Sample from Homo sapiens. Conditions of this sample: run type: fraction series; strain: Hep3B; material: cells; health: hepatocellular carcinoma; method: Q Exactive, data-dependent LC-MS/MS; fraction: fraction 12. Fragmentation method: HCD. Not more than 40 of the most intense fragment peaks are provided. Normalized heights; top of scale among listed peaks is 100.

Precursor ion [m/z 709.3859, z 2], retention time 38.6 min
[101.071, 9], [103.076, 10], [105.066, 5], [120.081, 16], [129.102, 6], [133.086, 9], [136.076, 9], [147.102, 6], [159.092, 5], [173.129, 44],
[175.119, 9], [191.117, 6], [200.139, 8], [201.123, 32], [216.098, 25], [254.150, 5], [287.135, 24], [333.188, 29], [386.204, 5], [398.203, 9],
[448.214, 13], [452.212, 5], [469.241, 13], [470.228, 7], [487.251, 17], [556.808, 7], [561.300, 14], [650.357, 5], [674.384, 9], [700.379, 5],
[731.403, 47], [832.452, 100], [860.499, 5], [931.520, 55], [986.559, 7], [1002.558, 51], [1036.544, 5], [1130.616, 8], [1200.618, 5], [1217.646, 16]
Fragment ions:
175.12	y1
333.19	y3
448.21	y4
561.30	y5
674.38	y6
731.40	y7
832.45	y8
931.52	y9
1002.56	y10
1130.62	y11
1217.65	y12
201.12	b2
487.25	b5
556.81	y11-18^2+
1200.62	y12-17
398.20	b4-18
469.24	b5-18
470.23	b5-17
173.13	a2
700.38	prec-18^2+
216.10	int. SQ
287.14	int. SQA
386.20	int. SQAV
101.07	imm(Q)
Putative IDs:
1) SLSQAVTGLIDTGR, 0.99
Modified residues: none | Calculated monoisotopic mass: 1416.7573 Da | Precursor mass error: -0.0 ppm | Measured neutral mass: 1416.757 Da | Order not shown by the fragments: S1-L2, T12-G13